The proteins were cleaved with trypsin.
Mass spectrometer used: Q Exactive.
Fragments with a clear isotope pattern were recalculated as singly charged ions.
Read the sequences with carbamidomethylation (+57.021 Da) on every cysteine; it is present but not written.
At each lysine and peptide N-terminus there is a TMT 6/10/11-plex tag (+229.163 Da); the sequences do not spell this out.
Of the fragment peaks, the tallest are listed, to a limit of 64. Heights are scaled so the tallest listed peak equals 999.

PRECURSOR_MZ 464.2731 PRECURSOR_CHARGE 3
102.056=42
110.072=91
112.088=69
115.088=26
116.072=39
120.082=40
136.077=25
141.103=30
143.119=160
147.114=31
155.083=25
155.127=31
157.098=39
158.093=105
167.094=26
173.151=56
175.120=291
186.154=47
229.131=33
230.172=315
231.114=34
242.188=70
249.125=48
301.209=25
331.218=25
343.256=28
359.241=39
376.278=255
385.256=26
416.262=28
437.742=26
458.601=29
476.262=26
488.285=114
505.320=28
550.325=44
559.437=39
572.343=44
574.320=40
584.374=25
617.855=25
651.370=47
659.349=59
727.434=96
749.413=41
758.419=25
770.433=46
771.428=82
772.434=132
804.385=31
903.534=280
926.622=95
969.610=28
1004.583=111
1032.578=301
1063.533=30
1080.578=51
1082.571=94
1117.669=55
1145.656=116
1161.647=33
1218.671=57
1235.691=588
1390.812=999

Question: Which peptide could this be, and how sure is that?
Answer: KNSDELAR (confidence 0.99)

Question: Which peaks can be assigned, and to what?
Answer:
immonium E: 102.056
immonium R-NH3: 112.088
y(1)-NH3: 158.093
y(1): 175.120
y(2)-NH3: 229.131
intact tag: 230.172
y(3): 359.241
precursor-NH3+++: 458.601
y(4): 488.285
a(1): 559.437
y(7): 804.385
b(4): 903.534
a(5): 1004.583
b(5): 1032.578
a(6): 1117.669
b(6): 1145.656
precursor: 1390.812